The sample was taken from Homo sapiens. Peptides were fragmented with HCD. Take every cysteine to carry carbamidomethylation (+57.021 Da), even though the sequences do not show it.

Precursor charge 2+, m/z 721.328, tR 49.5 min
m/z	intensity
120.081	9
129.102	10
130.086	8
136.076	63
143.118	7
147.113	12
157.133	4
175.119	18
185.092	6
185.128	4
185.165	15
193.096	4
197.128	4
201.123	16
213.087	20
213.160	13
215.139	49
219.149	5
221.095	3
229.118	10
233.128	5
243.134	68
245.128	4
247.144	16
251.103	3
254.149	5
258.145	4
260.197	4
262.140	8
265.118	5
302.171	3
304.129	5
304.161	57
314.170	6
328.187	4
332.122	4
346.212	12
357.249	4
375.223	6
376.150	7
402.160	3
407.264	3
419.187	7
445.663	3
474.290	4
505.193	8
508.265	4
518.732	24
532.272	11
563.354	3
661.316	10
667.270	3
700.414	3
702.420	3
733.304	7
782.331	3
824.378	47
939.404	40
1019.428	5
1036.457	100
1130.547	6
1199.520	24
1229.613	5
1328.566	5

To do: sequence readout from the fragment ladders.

Taking the precursor at m/z 721.328 with its charge of 2+, we get a neutral mass of 1440.641 Da.

y series read C-terminus first; origin at water plus a proton (19.018):
y1 175.119: +156.101 = R
y2 304.161: +129.042 = E
y3 419.187: +115.026 = D
y4 532.272: +113.085 = L/I
y5 661.316: +129.044 = E
y6 824.378: +163.062 = Y
y7 939.404: +115.026 = D
y8 1036.457: +97.053 = P
y9 1199.520: +163.063 = Y
y10 1328.566: +129.046 = E
Gap from the last y ion to MH+: 113.08 = L/I

LEYPDYELDER is the matched peptide, and its calculated mass is 1440.641 Da. The mass differences alone cannot distinguish L from I.

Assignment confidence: secure
Fragment matches: immonium Y = 136.076; y1 = 175.119; internal-PD-CO = 185.092; internal-LD-CO = 201.123; internal-PD = 213.087; a2 = 215.139; internal-LD = 229.118; b2 = 243.134; y2 = 304.161; internal-YPD = 376.150; y3-NH3 = 402.160; y3 = 419.187; internal-EYPD = 505.193; y8++ = 518.732; y4 = 532.272; y5 = 661.316; internal-PDYELD = 733.304; y6 = 824.378; y7 = 939.404; y8-NH3 = 1019.428; y8 = 1036.457; y9 = 1199.520; y10 = 1328.566